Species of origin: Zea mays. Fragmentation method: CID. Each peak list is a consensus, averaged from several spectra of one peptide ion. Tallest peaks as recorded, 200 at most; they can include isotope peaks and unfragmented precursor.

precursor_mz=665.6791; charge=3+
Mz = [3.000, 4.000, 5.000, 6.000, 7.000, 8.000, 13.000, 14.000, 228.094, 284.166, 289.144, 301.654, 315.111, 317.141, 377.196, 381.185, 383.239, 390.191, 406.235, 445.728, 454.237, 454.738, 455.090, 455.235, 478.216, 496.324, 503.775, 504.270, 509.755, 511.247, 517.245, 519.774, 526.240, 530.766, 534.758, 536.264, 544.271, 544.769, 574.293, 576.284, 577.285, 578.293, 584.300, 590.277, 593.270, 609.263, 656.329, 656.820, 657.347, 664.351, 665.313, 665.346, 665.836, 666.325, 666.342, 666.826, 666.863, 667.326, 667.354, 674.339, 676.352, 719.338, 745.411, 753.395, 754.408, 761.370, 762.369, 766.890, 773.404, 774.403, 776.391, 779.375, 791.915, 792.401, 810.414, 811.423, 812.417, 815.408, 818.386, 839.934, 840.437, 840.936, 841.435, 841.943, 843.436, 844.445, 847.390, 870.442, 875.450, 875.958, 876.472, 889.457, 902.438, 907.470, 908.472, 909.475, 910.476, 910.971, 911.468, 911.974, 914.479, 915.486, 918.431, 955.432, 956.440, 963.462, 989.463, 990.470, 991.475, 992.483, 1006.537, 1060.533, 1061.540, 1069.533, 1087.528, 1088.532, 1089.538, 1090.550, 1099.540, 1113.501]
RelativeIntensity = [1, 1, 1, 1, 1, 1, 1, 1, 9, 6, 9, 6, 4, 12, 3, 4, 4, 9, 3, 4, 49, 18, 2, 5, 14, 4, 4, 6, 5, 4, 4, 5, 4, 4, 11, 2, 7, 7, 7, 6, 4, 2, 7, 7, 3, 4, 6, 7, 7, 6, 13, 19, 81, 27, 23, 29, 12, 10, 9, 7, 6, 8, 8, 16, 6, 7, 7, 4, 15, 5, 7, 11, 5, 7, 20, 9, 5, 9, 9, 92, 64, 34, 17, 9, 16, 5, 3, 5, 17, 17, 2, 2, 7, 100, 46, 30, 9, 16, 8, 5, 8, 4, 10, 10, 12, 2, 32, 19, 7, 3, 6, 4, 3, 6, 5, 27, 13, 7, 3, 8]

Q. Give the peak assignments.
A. y2 284.166, y3 383.239, y4 496.324, y6 753.395, y6++ 377.196, y7 810.414, y8 907.470, y8++ 454.237, y9 1006.537, y9++ 503.775, y17++ 839.934, y18++ 875.450, y19++ 910.971, b4 317.141, b6 511.247, b8 719.338, b10 847.390, b11 918.431, b12 989.463, b13 1088.532, b13++ 544.769, y8-NH3++ 445.728, y10-NH3 1060.533, b3-H2O 228.094, a4 289.144, internal-GPC(cam) 315.111, y8++ 13C 454.738, y8++ 13C2 455.235, y6 13C 754.408, y7 13C 811.423, y7 13C2 812.417, y17++ 13C 840.437, y17++ 13C2 840.936, y17++ 13C3 841.435, y18++ 13C 875.958, y18++ 13C2 876.472, y8 13C 908.472, y8 13C2 909.475, y8 13C3 910.476, y19++ 13C 911.468, y19++ 13C2 911.974, b12 13C 990.470, b12 13C2 991.475, b12 13C3 992.483, y10-NH3 13C 1061.540, b13 13C 1089.538, b13 13C2 1090.550

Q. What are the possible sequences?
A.
1. SSAAPPAHAGAAVPGPC(cam)IVHK (almost certain)

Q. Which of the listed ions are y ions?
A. y2, y3, y4, y6, y7, y8, y9, y17, y18 and y19.

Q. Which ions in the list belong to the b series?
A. b4, b6, b8, b10, b11, b12 and b13.

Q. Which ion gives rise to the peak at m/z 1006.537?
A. m/z 1006.537, ion y9, the last 9 residues (VPGPCIVHK), charge 1+.